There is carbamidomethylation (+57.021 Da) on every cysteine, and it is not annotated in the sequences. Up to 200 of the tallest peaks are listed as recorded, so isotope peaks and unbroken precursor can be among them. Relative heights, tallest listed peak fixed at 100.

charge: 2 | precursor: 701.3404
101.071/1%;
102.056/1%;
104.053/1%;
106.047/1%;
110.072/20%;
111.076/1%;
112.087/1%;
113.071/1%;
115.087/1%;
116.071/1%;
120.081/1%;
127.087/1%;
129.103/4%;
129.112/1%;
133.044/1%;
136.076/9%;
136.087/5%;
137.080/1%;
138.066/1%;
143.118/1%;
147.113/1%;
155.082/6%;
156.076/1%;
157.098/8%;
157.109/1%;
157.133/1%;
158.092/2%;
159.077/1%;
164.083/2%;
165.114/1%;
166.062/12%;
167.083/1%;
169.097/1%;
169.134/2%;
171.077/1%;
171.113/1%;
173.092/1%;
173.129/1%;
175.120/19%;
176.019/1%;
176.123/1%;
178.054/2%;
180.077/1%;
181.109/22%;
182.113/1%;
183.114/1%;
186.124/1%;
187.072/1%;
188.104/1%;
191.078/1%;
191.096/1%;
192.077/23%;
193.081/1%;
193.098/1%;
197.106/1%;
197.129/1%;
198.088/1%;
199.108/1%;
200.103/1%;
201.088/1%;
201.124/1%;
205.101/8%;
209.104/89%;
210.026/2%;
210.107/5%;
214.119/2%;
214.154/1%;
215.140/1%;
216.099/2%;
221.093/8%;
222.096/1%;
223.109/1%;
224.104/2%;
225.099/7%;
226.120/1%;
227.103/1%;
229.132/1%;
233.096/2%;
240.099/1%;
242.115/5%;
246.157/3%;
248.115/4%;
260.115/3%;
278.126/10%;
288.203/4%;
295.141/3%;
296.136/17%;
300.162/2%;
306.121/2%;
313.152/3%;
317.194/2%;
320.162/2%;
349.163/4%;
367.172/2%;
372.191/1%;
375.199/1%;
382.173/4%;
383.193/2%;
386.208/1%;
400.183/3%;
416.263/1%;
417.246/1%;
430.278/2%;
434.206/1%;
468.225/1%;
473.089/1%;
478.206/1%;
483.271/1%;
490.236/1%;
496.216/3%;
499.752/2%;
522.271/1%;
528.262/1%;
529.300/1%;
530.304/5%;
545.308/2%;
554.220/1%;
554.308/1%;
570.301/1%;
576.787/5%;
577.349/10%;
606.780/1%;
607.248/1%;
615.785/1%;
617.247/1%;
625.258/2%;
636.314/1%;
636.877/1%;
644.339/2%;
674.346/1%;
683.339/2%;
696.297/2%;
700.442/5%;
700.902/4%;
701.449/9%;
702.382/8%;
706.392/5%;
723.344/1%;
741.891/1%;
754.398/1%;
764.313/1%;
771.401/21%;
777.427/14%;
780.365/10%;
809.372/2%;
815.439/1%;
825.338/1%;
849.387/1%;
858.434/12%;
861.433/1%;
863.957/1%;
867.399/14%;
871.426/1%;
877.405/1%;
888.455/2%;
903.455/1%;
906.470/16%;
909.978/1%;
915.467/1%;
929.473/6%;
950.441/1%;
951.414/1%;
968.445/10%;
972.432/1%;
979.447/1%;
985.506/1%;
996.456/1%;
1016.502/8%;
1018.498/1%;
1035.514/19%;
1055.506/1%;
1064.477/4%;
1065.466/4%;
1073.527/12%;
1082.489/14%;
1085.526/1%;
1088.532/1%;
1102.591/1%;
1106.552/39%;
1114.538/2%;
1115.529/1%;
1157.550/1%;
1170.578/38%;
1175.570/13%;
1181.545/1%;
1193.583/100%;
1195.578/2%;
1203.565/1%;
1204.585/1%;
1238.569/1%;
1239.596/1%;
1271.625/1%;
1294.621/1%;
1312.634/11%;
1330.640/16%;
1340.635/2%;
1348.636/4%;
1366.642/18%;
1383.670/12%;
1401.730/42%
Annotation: y11 (1193.58), b2 (209.10), y10 (1106.55), a2 (181.11), Imm-H (110.07), y9 (1035.51), y1 (175.12), b3 (296.14), y12 (1330.64), y8 (906.47), y7 (777.43), y11-H2O (1175.57), y12-H2O (1312.63), b3-H2O (278.13), y5 (577.35), internal-HS (225.10), b2 13C (210.11), y6 (706.39), b4-H2O (349.16), b5 (496.22), y2 (246.16), y3 (317.19), b4 (367.17), y1-NH3 (158.09), y8-H2O (888.46), b6 (625.26), y4 (430.28), b7 (696.30), b2-H2O (191.10), Imm-F (120.08), Imm-R-NH3 (112.09), a5 (468.23), b8 (825.34), b5-H2O (478.21), internal-SA (159.08), y1 13C (176.12), Imm-E (102.06), y2-NH3 (229.13), b6-H2O (607.25), internal-AE-CO (173.09), internal-AE (201.09), a2 13C (182.11), Imm-H 13C (111.08), y10-H2O (1088.53), y1-H2O (157.11), internal-HS-CO (197.11)
Top hit: AHSAEEAEFLAAR
Match confidence: very high
PTMs: none | Matched intensity: 49% | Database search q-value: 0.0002 | Protein match: NADH-quinone oxidoreductase (nqo5, A0ABY3Z3B9) | Order not shown by the fragments: none

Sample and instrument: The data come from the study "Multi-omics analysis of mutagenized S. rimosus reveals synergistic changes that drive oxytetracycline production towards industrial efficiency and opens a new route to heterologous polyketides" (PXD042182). Sample from Streptomyces rimosus subsp. rimosus. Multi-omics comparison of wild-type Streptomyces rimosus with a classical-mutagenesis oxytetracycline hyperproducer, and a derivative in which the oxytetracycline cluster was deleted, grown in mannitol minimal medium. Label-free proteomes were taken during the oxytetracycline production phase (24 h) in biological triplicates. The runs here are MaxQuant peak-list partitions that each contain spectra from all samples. Recorded for this sample: material: cells. The enzyme used for digestion was trypsin. Analysis was carried out on Q Exactive HF. Processing: isotope clusters collapsed and converted to charge 1; other peaks left as measured.